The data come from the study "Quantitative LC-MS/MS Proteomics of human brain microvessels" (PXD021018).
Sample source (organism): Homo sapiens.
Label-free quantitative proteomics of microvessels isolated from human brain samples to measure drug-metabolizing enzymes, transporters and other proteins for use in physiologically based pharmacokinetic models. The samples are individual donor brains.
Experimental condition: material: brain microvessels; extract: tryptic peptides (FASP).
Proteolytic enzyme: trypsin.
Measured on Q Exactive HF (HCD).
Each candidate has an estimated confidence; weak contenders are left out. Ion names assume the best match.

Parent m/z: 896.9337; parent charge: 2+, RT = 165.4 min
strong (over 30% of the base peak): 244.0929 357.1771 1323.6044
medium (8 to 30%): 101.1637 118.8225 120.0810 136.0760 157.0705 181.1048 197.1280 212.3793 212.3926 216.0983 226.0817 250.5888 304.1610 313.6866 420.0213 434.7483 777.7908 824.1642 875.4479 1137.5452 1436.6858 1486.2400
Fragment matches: y2 +ER at 304.1610, y7 at 875.4479, y9 +FD at 1137.5452, y11 +AD at 1323.6044, y12 +I at 1436.6858, b2 +NE at 244.0929, b3 +I at 357.1771, b2-H2O at 226.0817, a2 at 216.0983, immonium F at 120.0810
Sequence: NEIIADFDEIISEER
P(correct): 90%
PTMs: none | Monoisotopic mass: 1791.8527 Da | Mass error: +0.1 ppm | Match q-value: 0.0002 | Taxon: Homo sapiens | Cleavage: one end was not made by the enzyme | Order taken from the database: N1-E2, A5-D6, F7-D8, E9-E13, E14-R15